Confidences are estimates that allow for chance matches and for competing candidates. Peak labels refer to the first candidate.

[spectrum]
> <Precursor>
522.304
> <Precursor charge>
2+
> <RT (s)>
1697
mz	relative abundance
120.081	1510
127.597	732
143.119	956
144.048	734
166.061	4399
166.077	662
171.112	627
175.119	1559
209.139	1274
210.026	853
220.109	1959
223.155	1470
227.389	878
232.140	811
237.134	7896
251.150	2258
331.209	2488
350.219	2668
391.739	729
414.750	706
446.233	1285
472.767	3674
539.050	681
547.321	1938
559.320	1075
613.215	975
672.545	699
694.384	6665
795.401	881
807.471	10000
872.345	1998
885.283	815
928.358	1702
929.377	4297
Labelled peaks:
175.119: y1 +R
547.321: y5
694.384: y6 +F
807.471: y7 +L
472.767: y8++ +H
237.134: b2 +VH
350.219: b3 +L
209.139: a2
223.155: internal HL-CO
251.150: internal HL
120.081: imm(F)
Interpretation: VHLFSATLR (high)
Modifications: none; Matched intensity: 57%; Bond coverage: 5 of 8; Neutral mass: 1042.593 Da; Order taken from the database: S5-L8

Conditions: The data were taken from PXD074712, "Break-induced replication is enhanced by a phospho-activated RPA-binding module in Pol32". Species in the dataset: Escherichia coli and Saccharomyces cerevisiae. Experimental condition: material: recombinant Trx-Pol32 RBM (aa 248-264) fusion protein expressed in E. coli; treatment: in vitro kinase reaction with TAP-tagged Cdc7. The enzyme used for digestion was trypsin. Which instrument and fragmentation? Orbitrap Exploris 480 and HCD.